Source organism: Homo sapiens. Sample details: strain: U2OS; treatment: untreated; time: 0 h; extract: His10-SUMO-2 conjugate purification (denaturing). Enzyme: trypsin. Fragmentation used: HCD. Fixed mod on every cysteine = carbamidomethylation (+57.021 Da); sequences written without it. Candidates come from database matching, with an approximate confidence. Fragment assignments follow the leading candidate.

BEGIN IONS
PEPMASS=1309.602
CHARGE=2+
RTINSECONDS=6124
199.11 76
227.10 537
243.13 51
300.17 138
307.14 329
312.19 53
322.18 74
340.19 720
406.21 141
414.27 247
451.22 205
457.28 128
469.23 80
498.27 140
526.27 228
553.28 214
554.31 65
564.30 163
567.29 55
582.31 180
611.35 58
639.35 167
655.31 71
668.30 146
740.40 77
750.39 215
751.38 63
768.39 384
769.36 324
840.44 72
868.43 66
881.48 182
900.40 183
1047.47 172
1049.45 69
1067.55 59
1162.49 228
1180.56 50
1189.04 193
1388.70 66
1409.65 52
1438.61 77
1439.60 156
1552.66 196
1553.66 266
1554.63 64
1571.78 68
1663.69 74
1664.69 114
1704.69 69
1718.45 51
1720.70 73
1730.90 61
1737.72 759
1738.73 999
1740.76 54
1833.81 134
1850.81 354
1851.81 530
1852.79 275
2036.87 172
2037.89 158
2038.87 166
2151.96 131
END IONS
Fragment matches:
mz,ion
199.11,int(PE-CO)
227.10,int(PE)
243.13,b2
300.17,int(LW)
307.14,y2
312.19,a3
322.18,b3-H2O
340.19,b3
406.21,y3
451.22,b4-H2O
469.23,b4
526.27,int(PELW)
553.28,y4
564.30,b5-H2O
582.31,b5
639.35,int(PELWL)
668.30,y5
740.40,a6
750.39,b6-H2O
768.39,b6
769.36,y6
881.48,b7
900.40,y7
1047.47,y8
1162.49,y9
1438.61,y11
1552.66,y12
1553.66,y12 13C
1663.69,y13-NH3
1664.69,y13-NH3 13C
1720.70,y14-NH3
1737.72,y14
1738.73,y14 13C
1833.81,y15-NH3
1850.81,y15
1851.81,y15 13C
2036.87,y16
Candidate: ELPELWLGQNEFDFMTDFVCK (high)
Modified residues: only the fixed ones | Chemical formula: C120H172N26O36S2 | Cleavages seen: 16 of 20 | Residues the ladder does not order: E1-L2, G8-Q9, E11-F12, C20-K21